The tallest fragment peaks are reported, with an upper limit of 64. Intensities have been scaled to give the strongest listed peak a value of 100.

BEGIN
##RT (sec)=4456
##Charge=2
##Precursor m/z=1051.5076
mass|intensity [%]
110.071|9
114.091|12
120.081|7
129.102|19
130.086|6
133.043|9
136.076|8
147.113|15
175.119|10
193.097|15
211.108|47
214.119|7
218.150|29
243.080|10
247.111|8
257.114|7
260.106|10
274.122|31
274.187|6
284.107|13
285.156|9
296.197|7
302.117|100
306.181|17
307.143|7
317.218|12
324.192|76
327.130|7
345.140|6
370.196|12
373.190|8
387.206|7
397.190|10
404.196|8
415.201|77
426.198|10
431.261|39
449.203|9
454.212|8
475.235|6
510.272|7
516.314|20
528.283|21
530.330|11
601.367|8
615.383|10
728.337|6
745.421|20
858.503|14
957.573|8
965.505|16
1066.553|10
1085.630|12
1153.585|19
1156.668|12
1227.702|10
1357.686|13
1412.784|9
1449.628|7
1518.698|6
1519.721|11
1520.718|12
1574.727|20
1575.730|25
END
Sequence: [+42.0106]-VC[+57.0215]LIGC[+57.0215]GFSTGYGSAVNVAK
Confidence: high
Elemental formula: C91H144N24O29S2 | Monoisotopic mass: 2100.9972 Da | Error: +1.6 ppm | Share of listed intensity explained: 57% | Cleavages seen: 14 of 19
Fragment assignments: 114.091: a1, 120.081: Imm-F, 129.102: y1-H2O, 130.086: y1-NH3, 133.043: Imm-C(cam), 136.076: Imm-Y, 147.113: y1, 214.119: int VN, 218.150: y2, 274.122: a2, 284.107: b2-H2O, 285.156: int AVN, 302.117: b2, 317.218: y3, 387.206: a3, 397.190: b3-H2O, 415.201: b3, 431.261: y4, 510.272: b4-H2O, 528.283: b4, 530.330: y5, 601.367: y6, 745.421: y8, 965.505: y10, 1066.553: y11, 1153.585: y12, 1357.686: y14, 1574.727: y16, 1575.730: y16 13C

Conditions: Source organism: Homo sapiens. Sample details: clinical group: histologically normal; time: adult; material: liver; extract: SDS-PAGE gel protein fractionation; method: gel fractionation, LTQ Orbitrap Elite; fraction: 14. The digest was prepared with trypsin. Fragmentation was done with HCD.